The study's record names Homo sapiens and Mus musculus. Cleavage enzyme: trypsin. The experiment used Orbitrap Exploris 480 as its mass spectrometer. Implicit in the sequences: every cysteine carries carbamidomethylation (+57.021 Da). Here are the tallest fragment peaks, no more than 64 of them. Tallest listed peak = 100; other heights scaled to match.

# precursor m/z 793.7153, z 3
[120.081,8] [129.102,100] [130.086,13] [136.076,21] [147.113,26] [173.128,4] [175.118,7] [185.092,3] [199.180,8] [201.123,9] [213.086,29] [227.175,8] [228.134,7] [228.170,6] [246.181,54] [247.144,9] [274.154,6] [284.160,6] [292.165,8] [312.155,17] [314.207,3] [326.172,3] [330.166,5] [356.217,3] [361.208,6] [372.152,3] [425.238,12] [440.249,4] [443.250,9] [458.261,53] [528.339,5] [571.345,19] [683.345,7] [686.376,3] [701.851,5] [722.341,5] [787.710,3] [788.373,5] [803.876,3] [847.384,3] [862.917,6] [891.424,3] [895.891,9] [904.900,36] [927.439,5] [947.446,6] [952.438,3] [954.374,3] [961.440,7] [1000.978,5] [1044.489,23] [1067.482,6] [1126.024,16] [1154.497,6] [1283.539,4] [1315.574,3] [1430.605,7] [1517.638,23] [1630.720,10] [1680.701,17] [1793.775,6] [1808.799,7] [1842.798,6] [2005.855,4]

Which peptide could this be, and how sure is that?
1. KYSFESIREESSYSDIPDVK | 0.99

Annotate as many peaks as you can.
120.081 (F immonium) | 129.102 (y1-H2O) | 130.086 (y1-NH3) | 136.076 (Y immonium) | 147.113 (y1) | 173.128 (internal SI-CO) | 185.092 (internal PD-CO) | 201.123 (internal SI) | 213.086 (internal PD) | 228.170 (y2-H2O) | 246.181 (y2) | 274.154 (b2-H2O) | 292.165 (b2) | 312.155 (internal PDV) | 326.172 (internal DIP) | 330.166 (internal ESI) | 361.208 (y3) | 425.238 (internal IPDV) | 440.249 (y4-H2O) | 458.261 (y4) | 571.345 (y5) | 686.376 (y6) | 722.341 (b12^2+) | 787.710 (precursor-H2O^3+) | 803.876 (b13^2+) | 847.384 (b14^2+) | 862.917 (y15^2+) | 895.891 (b15-H2O^2+) | 904.900 (b15^2+) | 927.439 (y16^2+) | 952.438 (b16-H2O^2+) | 961.440 (b16^2+) | 1000.978 (y17^2+) | 1044.489 (y18^2+) | 1067.482 (b18^2+) | 1126.024 (y19^2+) | 1808.799 (b15)

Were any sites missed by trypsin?
The sequence shows 2: after K1 and R8.